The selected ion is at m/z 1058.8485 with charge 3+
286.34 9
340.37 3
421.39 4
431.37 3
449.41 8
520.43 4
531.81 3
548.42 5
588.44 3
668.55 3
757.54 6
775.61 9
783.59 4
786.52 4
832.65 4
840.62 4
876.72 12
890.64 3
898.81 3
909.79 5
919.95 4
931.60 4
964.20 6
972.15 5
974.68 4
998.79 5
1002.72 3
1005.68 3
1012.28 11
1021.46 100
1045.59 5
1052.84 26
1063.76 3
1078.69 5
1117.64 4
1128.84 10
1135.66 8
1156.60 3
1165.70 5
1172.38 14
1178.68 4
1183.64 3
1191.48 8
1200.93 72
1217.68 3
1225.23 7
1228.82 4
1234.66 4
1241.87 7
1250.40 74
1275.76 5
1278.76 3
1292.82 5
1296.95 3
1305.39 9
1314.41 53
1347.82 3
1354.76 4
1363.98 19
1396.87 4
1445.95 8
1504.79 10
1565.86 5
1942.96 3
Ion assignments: {"890.64": "y7", "1292.82": "y11", "1565.86": "y13 +C[+57.0215]L", "783.59": "y13^2", "898.81": "y15^2 +TE", "1942.96": "y16 +F", "972.15": "y16^2", "1128.84": "y19^2 +TDP", "1172.38": "y20^2 +S", "1200.93": "y21^2 +G", "1250.40": "y22^2 +V", "1314.41": "y23^2 +K", "1363.98": "y24^2 +V", "909.79": "y24^3", "286.34": "b3 +EGV", "449.41": "b4 +Y", "548.42": "b5 +V", "775.61": "b7 +KV", "832.65": "b8 +G", "1135.66": "b11 +STD", "786.52": "y6-17", "974.68": "y8-17", "1045.59": "y9-17", "1275.76": "y11-17", "1305.39": "y23-18^2", "431.37": "b4-18", "757.54": "b7-18", "1002.72": "b10-18", "1117.64": "b11-18", "421.39": "a4", "520.43": "a5", "876.72": "b16-18^2 or y23^3"}
Sequence: EGVYVKVGSTDPFTEC[+57.0215]LTEATSPNNRFR
P(correct): 99%
Chemical formula: C137H212N38O47S
Calculated mass: 3173.5088 Da
Error: +4.7 ppm
Cleavages seen: 13 of 27
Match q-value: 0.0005
Species: Pogona vitticeps
Neutral mass: 3173.524 Da
Order not shown by the fragments: E1-V3, T10-D11, T14-E15, C16-L17, T18-T21, S22-R28

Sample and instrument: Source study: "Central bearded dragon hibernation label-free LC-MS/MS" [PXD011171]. Sample from Pogona vitticeps. Tissue homogenized in RIPA buffer with protease inhibitors, trypsin digestion, nanoLC C18 60 min gradient, Orbitrap Fusion Lumos positive DDA, HCD with ion-trap MS2, label-free quantification, Mascot search. The proteins were cleaved with trypsin. Instrument: Orbitrap Fusion Lumos. MS2 resolution: low (0.5 m/z tolerance).